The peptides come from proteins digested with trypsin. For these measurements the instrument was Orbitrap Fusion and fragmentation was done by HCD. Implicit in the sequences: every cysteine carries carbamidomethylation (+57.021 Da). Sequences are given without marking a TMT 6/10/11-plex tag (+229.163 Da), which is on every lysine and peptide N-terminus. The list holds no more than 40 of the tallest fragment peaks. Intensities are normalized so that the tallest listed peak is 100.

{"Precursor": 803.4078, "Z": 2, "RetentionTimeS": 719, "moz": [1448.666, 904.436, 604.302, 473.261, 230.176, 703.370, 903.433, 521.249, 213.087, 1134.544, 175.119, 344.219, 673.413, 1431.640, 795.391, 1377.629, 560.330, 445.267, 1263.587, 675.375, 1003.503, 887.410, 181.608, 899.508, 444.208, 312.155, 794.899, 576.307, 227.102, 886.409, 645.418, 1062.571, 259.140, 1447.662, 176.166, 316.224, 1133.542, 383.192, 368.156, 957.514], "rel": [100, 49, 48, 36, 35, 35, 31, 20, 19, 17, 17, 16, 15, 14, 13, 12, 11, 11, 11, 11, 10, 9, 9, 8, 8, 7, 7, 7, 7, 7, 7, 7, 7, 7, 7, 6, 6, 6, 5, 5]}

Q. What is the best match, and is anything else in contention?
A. NEMVPGVEGGMTR
Posterior probability: 0.99
Other possibilities: n/a

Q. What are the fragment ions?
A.
175.12: y1+
259.14: y2-NH3+
316.22: a1+
344.22: b1+
383.19: internal-PGVE
445.27: a2+
473.26: b2+
521.25: y5+
576.31: a3+
604.30: b3+
675.38: a4+
703.37: b4+
794.90: p-NH3++
886.41: y9-NH3+
903.43: y9+
1133.54: y11+